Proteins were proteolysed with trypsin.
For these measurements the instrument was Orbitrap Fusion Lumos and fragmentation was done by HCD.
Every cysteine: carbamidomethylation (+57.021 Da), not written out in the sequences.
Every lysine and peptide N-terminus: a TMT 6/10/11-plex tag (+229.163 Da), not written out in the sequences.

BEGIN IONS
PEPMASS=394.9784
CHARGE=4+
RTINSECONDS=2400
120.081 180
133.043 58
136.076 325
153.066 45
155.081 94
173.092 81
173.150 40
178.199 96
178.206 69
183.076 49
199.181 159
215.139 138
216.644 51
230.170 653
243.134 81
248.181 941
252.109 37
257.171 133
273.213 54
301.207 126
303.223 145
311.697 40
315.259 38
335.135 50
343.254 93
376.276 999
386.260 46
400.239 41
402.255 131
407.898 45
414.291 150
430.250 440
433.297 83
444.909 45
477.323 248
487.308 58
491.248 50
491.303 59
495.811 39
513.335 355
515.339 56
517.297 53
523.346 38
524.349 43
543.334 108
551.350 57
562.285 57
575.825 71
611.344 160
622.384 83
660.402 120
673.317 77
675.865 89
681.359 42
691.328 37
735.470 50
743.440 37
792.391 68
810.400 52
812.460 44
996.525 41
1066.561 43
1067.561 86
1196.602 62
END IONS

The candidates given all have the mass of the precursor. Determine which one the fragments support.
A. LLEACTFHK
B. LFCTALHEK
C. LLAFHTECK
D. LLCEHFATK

Answer: A

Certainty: highly likely
Annotated peaks: 376.28: y1 | 230.17: whole tag | 513.34: y2 | 120.08: imm F | 257.17: y2++ | 660.40: y3 | 343.25: b1 | 133.04: imm C(cam) | 315.26: a1 | 743.44: y4-H2O